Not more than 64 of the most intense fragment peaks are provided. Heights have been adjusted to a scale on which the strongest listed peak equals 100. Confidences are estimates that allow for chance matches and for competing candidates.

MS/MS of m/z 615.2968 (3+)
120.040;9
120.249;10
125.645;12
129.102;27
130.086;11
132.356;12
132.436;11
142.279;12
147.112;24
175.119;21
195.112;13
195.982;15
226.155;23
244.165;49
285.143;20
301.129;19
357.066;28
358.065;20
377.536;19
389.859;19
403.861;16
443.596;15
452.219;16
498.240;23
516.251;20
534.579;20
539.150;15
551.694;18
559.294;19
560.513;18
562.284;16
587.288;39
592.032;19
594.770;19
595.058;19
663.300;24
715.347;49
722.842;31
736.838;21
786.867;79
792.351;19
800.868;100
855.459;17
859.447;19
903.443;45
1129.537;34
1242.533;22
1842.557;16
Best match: not identified
Measured neutral mass: 1842.869 Da

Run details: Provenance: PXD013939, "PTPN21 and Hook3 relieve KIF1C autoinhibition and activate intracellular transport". The analysed material came from Homo sapiens. Conditions of this sample: material: purified recombinant KIF1C-GFP; treatment: none (KIF1C alone); salt: 500 mM NaCl. Protein cleavage by trypsin. Analysis was carried out on Orbitrap Fusion.